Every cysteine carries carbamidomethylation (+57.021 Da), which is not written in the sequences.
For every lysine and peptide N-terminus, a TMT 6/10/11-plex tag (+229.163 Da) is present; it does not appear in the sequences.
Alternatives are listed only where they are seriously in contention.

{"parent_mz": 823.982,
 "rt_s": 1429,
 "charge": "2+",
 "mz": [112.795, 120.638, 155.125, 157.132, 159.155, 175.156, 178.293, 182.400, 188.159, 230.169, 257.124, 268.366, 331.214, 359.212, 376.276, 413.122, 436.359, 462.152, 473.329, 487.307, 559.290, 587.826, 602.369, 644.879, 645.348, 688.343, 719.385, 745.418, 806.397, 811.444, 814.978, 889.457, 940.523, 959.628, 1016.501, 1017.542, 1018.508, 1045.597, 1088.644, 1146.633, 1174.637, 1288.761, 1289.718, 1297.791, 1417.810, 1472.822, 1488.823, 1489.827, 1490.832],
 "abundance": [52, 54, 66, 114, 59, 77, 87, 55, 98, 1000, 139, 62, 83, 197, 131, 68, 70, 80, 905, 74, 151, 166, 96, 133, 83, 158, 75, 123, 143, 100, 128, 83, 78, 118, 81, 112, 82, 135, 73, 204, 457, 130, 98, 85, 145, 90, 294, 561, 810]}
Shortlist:
#1 EAEEKEPK | very strong
Chemical formula: C64[13C]12H126N13[15N]3O23; Explained intensity: 50%; Backbone bonds with an ion: 6 of 7; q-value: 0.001
Peak labels:
  230.169 tag ion
  331.214 a1
  359.212 b1
  376.276 y1
  473.329 y2
  559.290 b3
  587.826 b6++
  602.369 y3
  644.879 y7++
  688.343 b4
  814.978 parent-H2O++
  959.628 y4
  1045.597 b5
  1146.633 a6
  1174.637 b6
  1288.761 y7

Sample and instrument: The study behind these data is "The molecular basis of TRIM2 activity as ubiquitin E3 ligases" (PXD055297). The study covers Homo sapiens and Mus musculus. Recorded for this sample: method: TMT isobaric labelling, high pH reversed-phase fractionation, nanoLC-MS/MS DDA; fraction: fraction 7. The digest was prepared with trypsin. Ions fragmented via HCD.